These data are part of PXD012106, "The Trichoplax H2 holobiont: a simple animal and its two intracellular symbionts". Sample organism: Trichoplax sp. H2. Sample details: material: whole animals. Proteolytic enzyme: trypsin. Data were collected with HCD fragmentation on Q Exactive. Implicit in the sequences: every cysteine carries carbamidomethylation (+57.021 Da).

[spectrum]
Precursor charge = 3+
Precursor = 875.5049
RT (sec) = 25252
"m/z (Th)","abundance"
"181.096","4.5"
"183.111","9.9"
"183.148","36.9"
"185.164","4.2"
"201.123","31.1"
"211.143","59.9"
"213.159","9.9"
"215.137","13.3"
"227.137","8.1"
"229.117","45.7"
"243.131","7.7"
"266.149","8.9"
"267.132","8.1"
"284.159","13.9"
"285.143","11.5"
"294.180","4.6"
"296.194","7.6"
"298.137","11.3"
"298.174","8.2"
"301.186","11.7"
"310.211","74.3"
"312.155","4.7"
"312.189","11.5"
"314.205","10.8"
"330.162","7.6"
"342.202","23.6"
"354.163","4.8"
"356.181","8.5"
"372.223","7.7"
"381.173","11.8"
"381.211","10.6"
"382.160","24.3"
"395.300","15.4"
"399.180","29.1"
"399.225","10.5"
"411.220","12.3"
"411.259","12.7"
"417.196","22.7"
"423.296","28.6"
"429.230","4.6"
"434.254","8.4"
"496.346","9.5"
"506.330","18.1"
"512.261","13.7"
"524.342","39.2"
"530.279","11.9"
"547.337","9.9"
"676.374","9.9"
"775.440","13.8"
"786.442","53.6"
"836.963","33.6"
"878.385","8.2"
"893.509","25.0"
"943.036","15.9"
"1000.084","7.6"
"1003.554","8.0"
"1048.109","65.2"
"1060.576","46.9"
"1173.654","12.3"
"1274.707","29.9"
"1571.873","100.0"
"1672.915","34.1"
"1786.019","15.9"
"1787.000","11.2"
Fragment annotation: y3 +MKR 434.254, y4 +I 547.337, y5 +E 676.374, y6 +V 775.440, y8 +EV 1003.554, y9 +G 1060.576, y10 +I 1173.654, y11 +T 1274.707, y14 +PTV 1571.873, y14++ 786.442, y15 +T 1672.915, y15++ 836.963, y16 +I 1786.019, y16++ 893.509, y17++ +V 943.036, y19++ +PL 1048.109, b2 +LD 229.117, b3 +I 342.202, b4 +S 429.230, b5 +T 530.279, b4-H2O 411.220, b5-H2O 512.261, a2 201.123, a3 314.205, int PL-CO 183.148, int LV-CO 185.164, int PL 211.143, int LV 213.159, int IT 215.137, int EI 243.131, int TPL-H2O 294.180, int PTV 298.174, int PLV 310.211, int TPL 312.189, int TPLV 411.259, int DIST 417.196, int PLVI 423.296, int PLVIT 524.342
Interpretation: LDISTPLVITPTVTIGEVVEIMKR [very strong, 99%]
Elemental formula: C118H206N28O36S; Explained intensity: 77%; Backbone bonds with an ion: 16 of 23; Order taken from the database: L1-D2, P6-L7, P11-V13, E17-V18, M22-R24